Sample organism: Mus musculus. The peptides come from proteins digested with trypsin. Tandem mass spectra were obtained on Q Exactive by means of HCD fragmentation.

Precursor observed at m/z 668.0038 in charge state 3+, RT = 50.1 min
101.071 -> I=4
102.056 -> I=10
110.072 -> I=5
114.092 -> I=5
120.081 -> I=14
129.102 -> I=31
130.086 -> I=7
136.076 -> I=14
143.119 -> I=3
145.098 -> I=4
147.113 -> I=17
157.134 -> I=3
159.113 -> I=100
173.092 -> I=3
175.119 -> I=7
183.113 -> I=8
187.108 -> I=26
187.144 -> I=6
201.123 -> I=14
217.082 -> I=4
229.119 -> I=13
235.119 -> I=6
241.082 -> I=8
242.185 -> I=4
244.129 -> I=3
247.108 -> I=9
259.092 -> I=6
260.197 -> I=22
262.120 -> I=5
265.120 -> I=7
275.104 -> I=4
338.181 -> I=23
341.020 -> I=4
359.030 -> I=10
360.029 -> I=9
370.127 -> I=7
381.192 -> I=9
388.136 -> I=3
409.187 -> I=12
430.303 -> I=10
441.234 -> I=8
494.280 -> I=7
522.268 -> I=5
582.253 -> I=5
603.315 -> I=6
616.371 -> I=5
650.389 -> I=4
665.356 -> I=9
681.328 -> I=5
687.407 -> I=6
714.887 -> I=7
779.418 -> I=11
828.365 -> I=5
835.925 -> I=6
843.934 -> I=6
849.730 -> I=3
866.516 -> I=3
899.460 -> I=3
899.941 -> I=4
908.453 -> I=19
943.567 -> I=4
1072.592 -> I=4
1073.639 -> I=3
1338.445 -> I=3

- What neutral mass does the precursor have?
  Using (m/z − 1.00728) × 3, the mass is 2000.990 Da.

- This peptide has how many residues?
  The peptide has 18 residues.

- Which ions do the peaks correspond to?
  101.07 → imm. Q
102.06 → imm. E
129.10 → y1-H2O
130.09 → y1-NH3
147.11 → y1
159.11 → a2
187.11 → b2
187.14 → y3 2+
201.12 → int VE-CO
229.12 → int VE
241.08 → int EE-H2O
242.19 → y2-H2O
259.09 → int EE
260.20 → y2
370.13 → int EEE-H2O
388.14 → int EEE
430.30 → y4
616.37 → y6
665.36 → y12 2+
687.41 → y7
714.89 → y13 2+
779.42 → y14 2+
843.93 → y15 2+
899.94 → y16-NH3 2+
908.45 → y16 2+
943.57 → y9
1072.59 → y10

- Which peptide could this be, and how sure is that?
  SVEEEVEQEKQAADGIIK
Posterior probability: 99%